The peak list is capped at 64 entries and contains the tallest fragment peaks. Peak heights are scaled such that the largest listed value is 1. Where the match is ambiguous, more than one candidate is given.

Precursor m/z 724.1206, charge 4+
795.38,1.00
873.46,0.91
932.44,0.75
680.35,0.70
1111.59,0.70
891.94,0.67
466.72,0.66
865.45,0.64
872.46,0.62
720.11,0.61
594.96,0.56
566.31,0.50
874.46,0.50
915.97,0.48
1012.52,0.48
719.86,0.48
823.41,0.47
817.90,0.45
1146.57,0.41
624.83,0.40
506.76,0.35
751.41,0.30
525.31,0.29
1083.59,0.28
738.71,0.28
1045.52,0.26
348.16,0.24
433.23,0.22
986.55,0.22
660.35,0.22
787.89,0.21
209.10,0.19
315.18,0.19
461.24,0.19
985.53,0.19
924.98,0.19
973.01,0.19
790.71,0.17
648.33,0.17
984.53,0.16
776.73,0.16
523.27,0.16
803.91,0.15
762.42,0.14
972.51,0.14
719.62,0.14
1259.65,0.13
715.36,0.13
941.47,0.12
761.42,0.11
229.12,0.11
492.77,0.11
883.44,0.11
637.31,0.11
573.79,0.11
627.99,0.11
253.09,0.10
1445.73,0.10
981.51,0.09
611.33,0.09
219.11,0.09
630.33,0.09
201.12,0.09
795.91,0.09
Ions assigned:
209.10  int HA
253.09  int HD
315.18  b3
433.23  b8²⁺
466.72  y7²⁺
506.76  b9²⁺
523.27  y8²⁺
525.31  b5
566.31  y4
573.79  y9²⁺
594.96  y14³⁺
624.83  b11²⁺
627.99  y15³⁺
630.33  y10²⁺
660.35  b12²⁺
680.35  y5
719.62  precursor-H2O⁴⁺
719.86  precursor-NH3⁴⁺
720.11  precursor-NH3⁴⁺ isotope
738.71  b19³⁺
751.41  b7
776.73  b20³⁺
787.89  y12²⁺
795.38  y6
817.90  b14²⁺
823.41  y13²⁺
865.45  b8
874.46  b15²⁺
891.94  y14²⁺
915.97  b16-H2O²⁺
924.98  b16²⁺
932.44  y7
941.47  y15²⁺
972.51  b17-H2O²⁺
973.01  b17-NH3²⁺
981.51  b17²⁺
984.53  a9
985.53  a9 isotope
1012.52  b9
1045.52  y8
1083.59  a10
1111.59  b10
1146.57  y9
1259.65  y10
1445.73  y11
Candidates: {"ASRPLPENFVHAEWITLHDNPFFR": "99%"}
Modified residues: none | Formula: C135H193N37O35 | Theoretical neutral mass: 2892.4460 Da | Precursor mass error: +2.5 ppm | Intensity explained: 80% | Cleavages seen: 16 of 23 | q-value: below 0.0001 | Taxon: Paracoccus denitrificans | Order not shown by the fragments: A1-R3, P4-L5, P6-E7, P21-R24

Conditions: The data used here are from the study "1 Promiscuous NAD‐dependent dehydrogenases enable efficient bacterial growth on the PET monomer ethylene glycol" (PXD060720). Sample source (organism): Paracoccus denitrificans SD1. Sample details: material: cells. Enzyme used for proteolysis: trypsin. Acquired on Orbitrap Exploris 480 with HCD.